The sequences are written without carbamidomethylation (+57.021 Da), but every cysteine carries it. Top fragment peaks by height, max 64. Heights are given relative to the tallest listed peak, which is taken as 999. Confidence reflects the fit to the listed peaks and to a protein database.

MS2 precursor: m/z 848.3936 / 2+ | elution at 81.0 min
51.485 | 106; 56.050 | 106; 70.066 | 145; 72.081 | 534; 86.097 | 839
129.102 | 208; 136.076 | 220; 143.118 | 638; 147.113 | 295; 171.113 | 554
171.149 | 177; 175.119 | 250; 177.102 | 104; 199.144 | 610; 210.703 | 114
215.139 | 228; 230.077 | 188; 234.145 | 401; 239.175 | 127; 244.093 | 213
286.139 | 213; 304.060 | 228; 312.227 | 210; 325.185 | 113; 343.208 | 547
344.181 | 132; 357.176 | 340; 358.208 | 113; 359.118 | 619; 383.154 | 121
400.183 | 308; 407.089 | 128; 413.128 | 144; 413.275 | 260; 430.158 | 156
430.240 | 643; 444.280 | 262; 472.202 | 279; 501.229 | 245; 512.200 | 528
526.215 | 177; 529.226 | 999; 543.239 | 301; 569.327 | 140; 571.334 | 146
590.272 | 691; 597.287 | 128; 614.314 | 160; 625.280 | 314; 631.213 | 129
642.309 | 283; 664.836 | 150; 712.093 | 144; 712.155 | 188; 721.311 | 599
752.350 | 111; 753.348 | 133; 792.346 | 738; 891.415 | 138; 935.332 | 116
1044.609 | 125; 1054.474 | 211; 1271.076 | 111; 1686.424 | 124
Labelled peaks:
y(1)	175.12
y(3)	343.21
y(4)	430.24
y(5)	590.27
y(6)	721.31
y(7)	792.35
y(8)	891.42
y(9)	1054.47
b(2)	171.11
b(3)	286.14
b(4)	400.18
b(5)	529.23
b(6)	642.31
b(4)-NH3	383.15
b(5)-NH3	512.20
b(6)-NH3	625.28
a(2)	143.12
a(5)	501.23
a(6)	614.31
internal DN	230.08
internal NE	244.09
internal NEI	357.18
internal DNE	359.12
internal DNEI	472.20
imm. P	70.07
imm. V	72.08
imm. L/I	86.10
imm. Y	136.08
Proposed peptide: AVDNEIYVAMCSPAR
Confidence: secure, 99%
Modified residues: only the fixed ones | Chemical formula: C71H114N20O24S2 | Calculated mass: 1694.7756 Da | Mass error: -1.8 ppm | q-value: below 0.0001 | Source protein: Hydrolase (CNAG_02920, J9VH88) | Position in protein: 230-244 | Taxon: Cryptococcus neoformans | Residues the ladder does not order: A1-V2, P13-A14

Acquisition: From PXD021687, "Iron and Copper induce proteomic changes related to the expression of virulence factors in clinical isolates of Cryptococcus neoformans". Material from Cryptococcus neoformans VNI was analysed. Sample details: strain: clinical isolate 2807 (VNI); material: cytoplasmic protein extract of yeast cells; medium: minimal medium. Peptides were produced with trypsin as the protease. Mass spectrometer used: Q Exactive HF.